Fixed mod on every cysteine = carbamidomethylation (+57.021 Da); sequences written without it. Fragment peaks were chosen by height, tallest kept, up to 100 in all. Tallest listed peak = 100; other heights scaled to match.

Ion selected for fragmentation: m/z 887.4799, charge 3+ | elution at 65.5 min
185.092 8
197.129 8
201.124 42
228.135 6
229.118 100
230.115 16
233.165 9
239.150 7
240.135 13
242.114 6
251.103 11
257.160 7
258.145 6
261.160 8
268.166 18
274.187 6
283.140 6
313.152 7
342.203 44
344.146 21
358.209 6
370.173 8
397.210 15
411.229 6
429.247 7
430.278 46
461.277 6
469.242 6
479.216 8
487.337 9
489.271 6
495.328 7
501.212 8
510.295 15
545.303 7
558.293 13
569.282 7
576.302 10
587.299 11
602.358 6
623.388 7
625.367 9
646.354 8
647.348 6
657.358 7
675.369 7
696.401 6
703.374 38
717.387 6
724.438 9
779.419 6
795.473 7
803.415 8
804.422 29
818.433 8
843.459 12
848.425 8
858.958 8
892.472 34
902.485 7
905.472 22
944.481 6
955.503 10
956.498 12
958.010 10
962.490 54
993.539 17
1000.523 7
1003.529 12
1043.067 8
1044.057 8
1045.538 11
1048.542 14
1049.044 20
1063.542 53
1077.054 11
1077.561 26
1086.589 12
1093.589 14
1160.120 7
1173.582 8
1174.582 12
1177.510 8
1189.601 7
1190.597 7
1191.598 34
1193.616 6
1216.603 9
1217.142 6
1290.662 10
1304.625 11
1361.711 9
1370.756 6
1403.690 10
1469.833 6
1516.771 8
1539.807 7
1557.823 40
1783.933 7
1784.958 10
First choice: VELFSVATQKPVAVQTGTTGTDGVVR 99%
Elemental formula: C116H194N32O39
Calculated monoisotopic mass: 2659.4181 Da
Mass error: -0.1 ppm
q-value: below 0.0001
Organism: Myxococcus xanthus
Order not shown by the fragments: V1-E2, T8-Q9, P11-V12, G23-V24, V25-R26
Annotation: 229.118 b2 | 962.490 y10 | 1063.542 y11 | 430.278 y4 | 342.203 b3 | 201.124 a2 | 1557.823 y16 | 703.374 y7 | 1191.598 y12 | 804.422 y8 | 905.472 y9 | 268.166 int PVA | 993.539 y20^2 | 230.115 int TQ | 240.135 int SVA-H2O | 558.293 b5-H2O | 1174.582 y12-NH3 | 1086.589 y22^2 | 843.459 y17^2 | 1045.538 y11-H2O | 587.299 y12-H2O^2 | 958.010 y19^2 | 576.302 b5 | 1290.662 y13 | 1361.711 y14 | 233.165 int LF-CO | 1043.067 y21^2 | 261.160 int LF | 1173.582 y12-H2O | 646.354 y6 | 197.129 int PV | 429.247 int ATQK | 1160.120 y23^2 | 545.303 y5 | 1539.807 y16-H2O | 657.358 b6-H2O | 675.369 b6 | 257.160 y2-NH3 | 228.135 int VQ | 461.277 a4 | 1370.756 b13 | 489.271 b4 | 779.419 y16^2 | 274.187 y2 | 358.209 int TQK | 944.481 y10-H2O | 258.145 int SVA | 1469.833 b14

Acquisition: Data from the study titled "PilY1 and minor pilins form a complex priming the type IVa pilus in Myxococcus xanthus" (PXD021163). Species: Myxococcus xanthus DK 1622. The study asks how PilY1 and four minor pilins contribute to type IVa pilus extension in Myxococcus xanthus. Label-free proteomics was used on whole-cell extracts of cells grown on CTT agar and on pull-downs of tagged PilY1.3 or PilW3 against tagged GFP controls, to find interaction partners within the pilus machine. Conditions of this sample: strain: DK1622 derivative. enzyme=trypsin. Measurements were performed with Q Exactive as the instrument.